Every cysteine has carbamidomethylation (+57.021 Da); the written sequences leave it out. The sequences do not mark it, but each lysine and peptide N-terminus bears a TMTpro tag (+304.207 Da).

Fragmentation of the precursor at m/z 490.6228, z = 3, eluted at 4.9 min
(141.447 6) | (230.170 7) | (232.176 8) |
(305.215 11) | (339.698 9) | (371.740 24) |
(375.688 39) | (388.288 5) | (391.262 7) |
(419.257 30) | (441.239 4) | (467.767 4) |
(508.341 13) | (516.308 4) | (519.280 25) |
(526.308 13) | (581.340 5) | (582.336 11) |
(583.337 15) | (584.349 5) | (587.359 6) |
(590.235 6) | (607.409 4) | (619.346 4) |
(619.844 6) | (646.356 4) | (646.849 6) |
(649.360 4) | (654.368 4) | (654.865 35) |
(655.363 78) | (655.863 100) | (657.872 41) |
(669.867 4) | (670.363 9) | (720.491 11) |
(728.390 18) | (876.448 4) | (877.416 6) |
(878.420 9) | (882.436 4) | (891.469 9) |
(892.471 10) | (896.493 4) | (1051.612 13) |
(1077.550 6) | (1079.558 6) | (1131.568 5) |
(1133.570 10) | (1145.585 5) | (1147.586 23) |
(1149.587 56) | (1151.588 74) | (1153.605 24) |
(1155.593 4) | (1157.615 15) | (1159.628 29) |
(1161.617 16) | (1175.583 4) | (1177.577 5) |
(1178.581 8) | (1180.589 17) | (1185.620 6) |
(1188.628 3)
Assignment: NPPDIVGK with a sodium ion in place of a proton (+21.982 Da) (unlocalised) 0.40; alternatively something else 0.60
Observed mass: 1468.847 Da
Peak annotations: intact tag at 305.215, a1 at 391.262, b1 at 419.257, y2 at 508.341, b2 at 516.308, y7^2 at 526.308, y3 at 607.409, y4 at 720.491, y7 at 1051.612

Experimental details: Biological source: Homo sapiens. Sample conditions: run type: fraction series; material: spinal cord tissue; extract: high-pH reversed-phase peptide fraction; fraction: 87. Digestion: trypsin. Spectra from Orbitrap Astral, fragmentation method HCD.